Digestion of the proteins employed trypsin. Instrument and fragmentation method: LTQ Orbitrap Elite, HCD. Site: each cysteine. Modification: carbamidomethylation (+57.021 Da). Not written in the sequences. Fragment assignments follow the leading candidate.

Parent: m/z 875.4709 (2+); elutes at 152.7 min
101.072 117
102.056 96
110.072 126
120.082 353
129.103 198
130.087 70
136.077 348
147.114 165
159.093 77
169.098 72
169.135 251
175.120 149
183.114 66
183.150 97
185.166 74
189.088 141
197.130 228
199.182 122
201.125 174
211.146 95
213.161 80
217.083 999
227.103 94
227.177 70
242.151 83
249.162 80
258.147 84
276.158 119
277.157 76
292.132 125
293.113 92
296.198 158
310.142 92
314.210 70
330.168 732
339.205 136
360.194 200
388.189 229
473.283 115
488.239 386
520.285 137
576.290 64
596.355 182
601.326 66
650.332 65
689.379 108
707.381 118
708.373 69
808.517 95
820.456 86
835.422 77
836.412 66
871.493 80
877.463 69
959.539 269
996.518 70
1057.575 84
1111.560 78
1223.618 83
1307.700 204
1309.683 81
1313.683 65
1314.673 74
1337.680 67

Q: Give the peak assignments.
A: 147.114 (y1 +K); 276.158 (y2 +E); 488.239 (y4 +PD); 601.326 (y5 +I); 835.422 (y7 +SF); 1307.700 (y11); 217.083 (b2 +SE); 330.168 (b3 +L); 129.103 (y1-H2O); 130.087 (y1-NH3); 258.147 (y2-H2O); 189.088 (a2); 169.135 (int PV-CO); 183.114 (int LS-H2O); 183.150 (int IP-CO); 197.130 (int PV); 199.182 (int LI-CO); 201.125 (int LS); 211.146 (int IP); 227.177 (int LI); 249.162 (int YL-CO); 277.157 (int YL); 360.194 (int PVY); 707.381 (int PVYLSF); 102.056 (Imm-E); 120.082 (Imm-F); 136.077 (Imm-Y)

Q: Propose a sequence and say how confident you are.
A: SELIPVYLSFIPDEK (prob. 99%)

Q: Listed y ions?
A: y1, y2, y4, y5, y7 and y11.

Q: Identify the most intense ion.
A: It is b2 at m/z 217.083: the first 2 residues (SE), charge 1+.

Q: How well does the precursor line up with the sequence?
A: The calculated m/z comes out at 875.4691, for an error of +2.1 ppm.

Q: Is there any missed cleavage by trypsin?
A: Count: 0.